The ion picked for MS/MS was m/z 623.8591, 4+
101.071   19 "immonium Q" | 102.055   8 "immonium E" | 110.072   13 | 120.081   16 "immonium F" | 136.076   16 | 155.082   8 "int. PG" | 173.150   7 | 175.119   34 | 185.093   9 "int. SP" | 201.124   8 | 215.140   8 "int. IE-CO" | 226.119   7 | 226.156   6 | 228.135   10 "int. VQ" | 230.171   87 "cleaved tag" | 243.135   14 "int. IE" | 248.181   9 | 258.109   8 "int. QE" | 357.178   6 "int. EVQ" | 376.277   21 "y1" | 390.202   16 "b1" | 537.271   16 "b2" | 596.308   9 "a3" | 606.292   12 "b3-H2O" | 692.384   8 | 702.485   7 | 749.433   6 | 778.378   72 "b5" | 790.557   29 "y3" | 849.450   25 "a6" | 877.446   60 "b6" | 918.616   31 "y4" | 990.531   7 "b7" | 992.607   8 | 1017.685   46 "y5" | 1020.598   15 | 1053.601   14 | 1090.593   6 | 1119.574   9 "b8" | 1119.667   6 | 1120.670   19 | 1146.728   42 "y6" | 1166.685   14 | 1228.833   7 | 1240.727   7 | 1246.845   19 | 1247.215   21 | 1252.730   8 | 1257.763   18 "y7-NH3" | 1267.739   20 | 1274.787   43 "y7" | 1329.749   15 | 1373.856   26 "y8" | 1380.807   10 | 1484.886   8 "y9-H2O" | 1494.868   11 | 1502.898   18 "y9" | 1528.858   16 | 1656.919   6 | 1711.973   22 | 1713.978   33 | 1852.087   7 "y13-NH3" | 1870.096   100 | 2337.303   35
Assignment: (+229.16)-C(+57.02)FSPGVIEVQEVQGK(+229.16)K(+229.16) (99%)
Modifications: a TMT 6/10/11-plex tag on the N-terminus, carbamidomethylation on C1, a TMT 6/10/11-plex tag on K15 and a TMT 6/10/11-plex tag on K16; Chemical formula: C103[13C]12H189N24[15N]3O31S; Mass error: -0.2 ppm; Explained intensity: 57%; Backbone bonds with an ion: 12 of 15; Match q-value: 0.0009; From protein: DNA-directed RNA polymerases I and III subunit RPAC1 (POLR1C, O15160); Species: Homo sapiens

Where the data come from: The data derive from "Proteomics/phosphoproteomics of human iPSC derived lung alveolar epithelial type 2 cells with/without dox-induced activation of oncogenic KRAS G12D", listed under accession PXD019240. The sample under study is from Homo sapiens. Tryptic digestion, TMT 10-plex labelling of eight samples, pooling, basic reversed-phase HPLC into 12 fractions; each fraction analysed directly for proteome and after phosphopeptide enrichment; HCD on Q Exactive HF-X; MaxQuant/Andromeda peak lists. Sample conditions: strain: iPSC line with NKX2-1 GFP and SFTPC tdTomato reporters; material: iPSC-derived alveolar epithelial type 2 cells; genotype: doxycycline-inducible KRAS G12D in AAVS1; extract: whole proteome; tmt mix: doxycycline vs vehicle. Digest: trypsin. Tandem mass spectra were obtained on Q Exactive HF-X. Fragment peaks have been charge-reduced to 1+ wherever their charge could be determined.